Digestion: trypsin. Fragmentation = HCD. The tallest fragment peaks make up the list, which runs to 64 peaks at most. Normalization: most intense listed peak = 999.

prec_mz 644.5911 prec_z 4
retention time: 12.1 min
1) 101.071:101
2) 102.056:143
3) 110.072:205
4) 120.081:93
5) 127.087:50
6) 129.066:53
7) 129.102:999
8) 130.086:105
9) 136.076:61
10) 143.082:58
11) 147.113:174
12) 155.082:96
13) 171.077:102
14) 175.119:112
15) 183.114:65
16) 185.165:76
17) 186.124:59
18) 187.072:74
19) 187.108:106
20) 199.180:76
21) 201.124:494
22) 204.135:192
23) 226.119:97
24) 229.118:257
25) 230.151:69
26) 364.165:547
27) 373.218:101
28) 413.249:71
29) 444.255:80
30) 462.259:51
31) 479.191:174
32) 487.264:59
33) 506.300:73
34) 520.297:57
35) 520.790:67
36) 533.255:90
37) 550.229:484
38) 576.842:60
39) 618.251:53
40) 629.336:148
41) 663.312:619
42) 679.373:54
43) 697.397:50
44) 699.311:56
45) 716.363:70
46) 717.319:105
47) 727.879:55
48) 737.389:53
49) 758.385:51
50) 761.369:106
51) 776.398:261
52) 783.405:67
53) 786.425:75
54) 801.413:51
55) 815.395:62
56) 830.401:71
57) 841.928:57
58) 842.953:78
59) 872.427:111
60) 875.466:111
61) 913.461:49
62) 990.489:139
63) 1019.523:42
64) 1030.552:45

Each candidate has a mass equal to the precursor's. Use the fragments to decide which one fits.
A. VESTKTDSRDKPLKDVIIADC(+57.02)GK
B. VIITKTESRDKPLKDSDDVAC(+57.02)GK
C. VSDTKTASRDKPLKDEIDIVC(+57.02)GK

Best fit: A
b and y ions matched to peaks: 12 for A, 3 for B and 4 for C.

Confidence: near certain
Matched peaks:
147.113,y1
204.135,y2
364.165,y3
479.191,y4
550.229,y5
663.312,y6
776.398,y7
875.466,y8
990.489,y9
786.425,y14++
229.118,b2
761.369,b7
129.102,y1-H2O
130.086,y1-NH3
186.124,y2-H2O
187.108,y2-NH3
758.385,y7-H2O
201.124,a2
187.072,internal AD
230.151,internal TK
487.264,internal SRDK
102.056,immonium E